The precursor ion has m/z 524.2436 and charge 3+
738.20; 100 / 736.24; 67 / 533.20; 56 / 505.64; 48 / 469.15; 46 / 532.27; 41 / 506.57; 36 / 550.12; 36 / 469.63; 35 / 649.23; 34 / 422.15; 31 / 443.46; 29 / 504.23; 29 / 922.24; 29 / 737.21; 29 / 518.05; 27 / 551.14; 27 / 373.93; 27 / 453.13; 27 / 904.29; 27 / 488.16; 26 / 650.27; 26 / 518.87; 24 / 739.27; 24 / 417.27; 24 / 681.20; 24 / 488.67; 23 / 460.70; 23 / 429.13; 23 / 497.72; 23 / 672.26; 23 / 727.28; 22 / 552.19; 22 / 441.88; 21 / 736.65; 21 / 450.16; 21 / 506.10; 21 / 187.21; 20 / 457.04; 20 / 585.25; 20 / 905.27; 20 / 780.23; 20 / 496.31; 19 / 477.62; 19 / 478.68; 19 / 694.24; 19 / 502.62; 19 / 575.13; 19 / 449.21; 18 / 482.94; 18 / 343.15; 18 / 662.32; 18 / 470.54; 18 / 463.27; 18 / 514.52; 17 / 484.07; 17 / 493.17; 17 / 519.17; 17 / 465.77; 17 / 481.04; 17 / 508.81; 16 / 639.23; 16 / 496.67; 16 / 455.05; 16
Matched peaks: y3 +M(+15.99)QK at 422.15, y4 +Q at 550.12, y5 +V at 649.23, y6 +S at 736.24, y7++ +P at 417.27, b4 at 481.04, b6 +AE at 681.20, b7 +G at 738.20, b9 +PS at 922.24, b11++ +VQ at 575.13, b9-H2O at 904.29, b7 M+1 at 739.27, b9-H2O M+1 at 905.27
Top hit: VDEHAEGPSVQM(+15.99)QK
ID confidence: 0.99
Runners-up: none found
Formula: C64H103N19O25S; Monoisotopic mass: 1569.7093 Da; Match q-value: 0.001; Neutral mass: 1569.709 Da; Order taken from the database: V1-H4, A5-E6, M12-K14

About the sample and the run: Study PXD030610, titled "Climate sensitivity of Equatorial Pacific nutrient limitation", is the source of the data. Conditions of this sample: organism: marine plankton community; material: filtered near-surface seawater particles. Cleavage enzyme: trypsin. Measurements were performed with Orbitrap Fusion as the instrument. Fragment masses are of low resolution, good to about 0.5 m/z.